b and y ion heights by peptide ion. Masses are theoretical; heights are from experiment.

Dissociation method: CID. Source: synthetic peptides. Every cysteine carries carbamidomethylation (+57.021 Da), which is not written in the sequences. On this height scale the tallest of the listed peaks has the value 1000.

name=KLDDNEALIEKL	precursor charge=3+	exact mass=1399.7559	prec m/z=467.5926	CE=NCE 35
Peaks
132.1019 ... 3 "y1" | 179.1103 ... 1 "b3^2" | 195.1234 ... 4 "y3^2" | 236.6237 ... 1 "b4^2" | 242.1863 ... 14 "b2" |
251.6654 ... 162 "y4^2" | 260.1969 ... 35 "y2" | 293.6452 ... 1 "b5^2" | 308.2074 ... 281 "y5^2" | 343.7260 ... 122 "y6^2" |
357.2133 ... 14 "b3" | 358.1665 ... 137 "b6^2" | 389.2395 ... 331 "y3" | 393.6851 ... 539 "b7^2" | 408.2473 ... 10 "y7^2" |
450.2271 ... 629 "b8^2" | 472.2402 ... 6 "b4" | 502.3235 ... 1000 "y4" | 506.7691 ... 193 "b9^2" | 522.7822 ... 7 "y9^2" |
571.2904 ... 71 "b10^2" | 580.2957 ... 6 "y10^2" | 586.2831 ... 27 "b5" | 615.4076 ... 515 "y5" | 635.3379 ... 859 "b11^2" |
686.4447 ... 70 "y6" | 715.3257 ... 276 "b6" | 786.3629 ... 440 "b7" | 815.4873 ... 4 "y7" | 899.4469 ... 164 "b8" |
1012.5309 ... 29 "b9" | 1141.5735 ... 49 "b10"

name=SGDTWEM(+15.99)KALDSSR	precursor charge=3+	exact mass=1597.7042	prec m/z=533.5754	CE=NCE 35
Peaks
175.0951 ... 28 "y3^2" | 175.1190 ... 28 "y1" | 232.6086 ... 41 "y4^2" | 260.0877 ... 156 "b3" | 262.1510 ... 27 "y2" |
289.1506 ... 42 "y5^2" | 349.1830 ... 237 "y3" | 361.1354 ... 141 "b4" | 388.7167 ... 106 "y7^2" | 462.2344 ... 168 "y8^2" |
464.2100 ... 1000 "y4" | 476.1975 ... 87 "b8^2" | 511.7160 ... 892 "b9^2" | 526.7557 ... 249 "y9^2" | 547.2147 ... 106 "b5" |
568.2581 ... 401 "b10^2" | 577.2940 ... 597 "y5" | 619.7953 ... 733 "y10^2" | 625.7715 ... 212 "b11^2" | 648.3311 ... 136 "y6" |
669.2875 ... 111 "b12^2" | 670.3192 ... 809 "y11^2" | 676.2573 ... 77 "b6" | 712.8035 ... 30 "b13^2" | 727.8326 ... 712 "y12^2" |
756.3434 ... 229 "y13^2" | 776.4261 ... 9 "y7" | 823.2927 ... 54 "b7" | 923.4615 ... 7 "y8" | 951.3876 ... 23 "b8" |
1022.4247 ... 94 "b9" | 1052.5040 ... 1 "y9" | 1135.5088 ... 1 "b10"

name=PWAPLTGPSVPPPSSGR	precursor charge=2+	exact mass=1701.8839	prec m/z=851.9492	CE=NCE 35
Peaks
284.1393 ... 51 "b2" | 319.1725 ... 6 "y3" | 355.1765 ... 119 "b3" | 398.7192 ... 5 "y8^2" | 406.2045 ... 10 "y4" |
442.2352 ... 7 "y9^2" | 452.2292 ... 8 "b4" | 503.2572 ... 22 "y5" | 519.2723 ... 6 "y11^2" | 565.3133 ... 45 "b5" |
569.7962 ... 13 "y12^2" | 600.3100 ... 57 "y6" | 626.3383 ... 15 "y13^2" | 666.3610 ... 88 "b6" | 674.8646 ... 221 "y14^2" |
697.3628 ... 1000 "y7" | 710.3832 ... 178 "y15^2" | 723.3824 ... 95 "b7" | 796.4312 ... 51 "y8" | 803.4229 ... 17 "y16^2" |
820.4352 ... 117 "b8" | 883.4632 ... 18 "y9" | 907.4672 ... 18 "b9" | 980.5160 ... 168 "y10" | 1006.5356 ... 368 "b10" |
1037.5375 ... 185 "y11" | 1103.5884 ... 38 "b11" | 1138.5851 ... 99 "y12" | 1200.6411 ... 10 "b12" | 1251.6692 ... 19 "y13" |
1297.6940 ... 3 "b13" | 1348.7219 ... 297 "y14" | 1384.7260 ... 4 "b14" | 1419.7590 ... 44 "y15" | 1471.7579 ... 6 "b15" |
1528.7794 ... 7 "b16" | 1605.8384 ... 3 "y16"

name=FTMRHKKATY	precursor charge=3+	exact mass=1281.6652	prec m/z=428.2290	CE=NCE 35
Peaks
182.0812 ... 154 "y1" | 249.1234 ... 90 "b2" | 268.6361 ... 15 "b4^2" | 283.1288 ... 35 "y2" | 305.6816 ... 36 "y5^2" |
337.1656 ... 53 "b5^2" | 354.1660 ... 10 "y3" | 374.2110 ... 92 "y6^2" | 401.2130 ... 131 "b6^2" | 452.2616 ... 44 "y7^2" |
465.2605 ... 52 "b7^2" | 482.2609 ... 69 "y4" | 500.7791 ... 72 "b8^2" | 517.7819 ... 1000 "y8^2" | 536.2650 ... 39 "b4" |
551.3029 ... 660 "b9^2" | 568.3057 ... 540 "y9^2" | 610.3559 ... 45 "y5" | 673.3239 ... 33 "b5" | 747.4148 ... 15 "y6" |
801.4188 ... 18 "b6" | 903.5159 ... 3 "y7" | 929.5138 ... 3 "b7" | 1000.5509 ... 1 "b8" | 1034.5564 ... 2 "y8"

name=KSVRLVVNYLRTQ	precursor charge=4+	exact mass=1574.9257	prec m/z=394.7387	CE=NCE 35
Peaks
147.0764 ... 53 "y1" | 157.7728 ... 1 "b4^3" | 158.1050 ... 1 "b3^2" | 195.4675 ... 4 "b5^3" | 202.6162 ... 2 "y3^2" |
216.1343 ... 5 "b2" | 228.4903 ... 6 "b6^3" | 236.1555 ... 1 "b4^2" | 248.1241 ... 75 "y2" | 259.1583 ... 67 "y4^2" |
261.5131 ... 10 "b7^3" | 299.5274 ... 12 "b8^3" | 340.6899 ... 59 "y5^2" | 342.2318 ... 62 "b6^2" | 353.8818 ... 25 "b9^3" |
397.7114 ... 2 "y6^2" | 404.2252 ... 825 "y3" | 421.2507 ... 2 "y10^3" | 447.2456 ... 7 "y7^2" | 448.7874 ... 507 "b8^2" |
454.2735 ... 7 "y11^3" | 477.2928 ... 119 "b12^3" | 483.2842 ... 36 "y12^3" | 496.7798 ... 8 "y8^2" | 517.3093 ... 265 "y4" |
530.3191 ... 1000 "b9^2" | 553.3218 ... 263 "y9^2" | 584.3879 ... 6 "b5" | 631.3724 ... 1 "y10^2" | 680.3726 ... 21 "y5" |
683.4563 ... 4 "b6" | 715.4355 ... 1 "b12^2" | 724.4226 ... 1 "y12^2" | 782.5247 ... 1 "b7" | 794.4155 ... 1 "y6" |
896.5676 ... 1 "b8"

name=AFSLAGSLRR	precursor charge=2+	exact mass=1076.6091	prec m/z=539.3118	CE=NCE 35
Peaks
175.1190 ... 391 "y1" | 219.1128 ... 234 "b2" | 306.1448 ... 425 "b3" | 330.2010 ... 161 "y6^2" | 331.2201 ... 46 "y2" |
386.7430 ... 183 "y7^2" | 419.2289 ... 100 "b4" | 430.2591 ... 558 "y8^2" | 444.3041 ... 162 "y3" | 490.2660 ... 83 "b5" |
503.7932 ... 148 "y9^2" | 547.2875 ... 10 "b6" | 588.3576 ... 377 "y5" | 634.3195 ... 20 "b7" | 659.3947 ... 329 "y6" |
747.4036 ... 12 "b8" | 772.4788 ... 78 "y7" | 859.5108 ... 170 "y8" | 903.5047 ... 1000 "b9"